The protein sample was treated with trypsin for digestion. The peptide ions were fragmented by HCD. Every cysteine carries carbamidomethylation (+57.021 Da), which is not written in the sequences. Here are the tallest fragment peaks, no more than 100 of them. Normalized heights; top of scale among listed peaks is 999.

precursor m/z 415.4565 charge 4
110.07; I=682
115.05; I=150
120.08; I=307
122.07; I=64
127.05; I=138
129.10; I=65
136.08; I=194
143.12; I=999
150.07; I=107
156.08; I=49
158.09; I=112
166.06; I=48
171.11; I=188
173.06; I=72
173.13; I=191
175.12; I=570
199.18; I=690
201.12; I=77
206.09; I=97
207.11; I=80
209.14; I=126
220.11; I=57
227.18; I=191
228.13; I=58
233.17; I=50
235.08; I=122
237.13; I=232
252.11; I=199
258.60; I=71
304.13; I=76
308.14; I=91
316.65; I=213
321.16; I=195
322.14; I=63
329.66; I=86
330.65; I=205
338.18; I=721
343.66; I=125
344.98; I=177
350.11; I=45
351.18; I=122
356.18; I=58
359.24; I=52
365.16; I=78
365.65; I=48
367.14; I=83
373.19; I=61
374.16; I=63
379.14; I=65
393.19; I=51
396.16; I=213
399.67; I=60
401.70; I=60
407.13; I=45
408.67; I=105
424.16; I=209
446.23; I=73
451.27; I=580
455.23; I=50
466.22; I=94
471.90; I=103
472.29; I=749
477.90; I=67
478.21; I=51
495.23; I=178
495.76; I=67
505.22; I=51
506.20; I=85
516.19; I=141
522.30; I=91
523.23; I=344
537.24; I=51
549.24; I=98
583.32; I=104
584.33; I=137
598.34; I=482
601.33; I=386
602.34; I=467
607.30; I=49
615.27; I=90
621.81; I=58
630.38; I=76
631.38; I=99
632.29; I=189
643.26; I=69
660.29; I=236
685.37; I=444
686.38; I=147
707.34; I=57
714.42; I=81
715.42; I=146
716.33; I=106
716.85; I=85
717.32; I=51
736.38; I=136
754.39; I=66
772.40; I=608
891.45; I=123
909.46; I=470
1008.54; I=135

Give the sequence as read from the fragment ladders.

The precursor m/z of 415.4565 at charge 4+ translates to a neutral mass of 1657.797 Da.

Stepping through the y ions from the C-terminus, beginning from water plus a proton (19.018):
y1 175.12: +156.10 = R
y2 338.18: +163.06 = Y
y3 451.27: +113.09 = L/I
y4 598.34: +147.07 = F
y5 685.37: +87.03 = S
y6 772.40: +87.03 = S
y7 909.46: +137.06 = H
y8 1008.54: +99.08 = V
Last y -> MH+ (whole peptide): 650.26 = a gap of unknown composition

b ions read from the N-terminal end; the starting point is a proton (1.007):
b ion 115.05: +114.04 = maybe N, or G + G
b ion 228.13: +113.08 = L/I

From b 228.13, y 1008.54 and the neutral mass: 423.14 = a gap of unknown composition

These steps get as far as [gap 114.04]L[gap 423.14]VHSSFLYR, leaving the gaps open. Each L may be isoleucine.

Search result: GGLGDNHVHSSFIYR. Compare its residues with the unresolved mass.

114.04: GG, 114.043 by calculation
423.14: GDNH, 423.150 by calculation
The whole peptide comes to 1657.796 Da, against 1657.797 measured.

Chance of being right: 99%
Fragment ions: 110.07 is imm. H, 115.05 is b2, 120.08 is imm. F, 136.08 is imm. Y, 158.09 is y1-NH3, 175.12 is y1, 228.13 is b3, 321.16 is y2-NH3, 338.18 is y2, 351.18 is internal NHV, 367.14 is internal DNH, 424.16 is internal GDNH, 446.23 is y7-H2O(2+), 451.27 is y3, 455.23 is y7(2+), 477.90 is y12(3+), 495.76 is y8-H2O(2+), 598.34 is y4, 621.81 is y10-NH3(2+), 685.37 is y5, 707.34 is y12-H2O(2+), 754.39 is y6-H2O, 772.40 is y6, 891.45 is y7-H2O, 909.46 is y7, 1008.54 is y8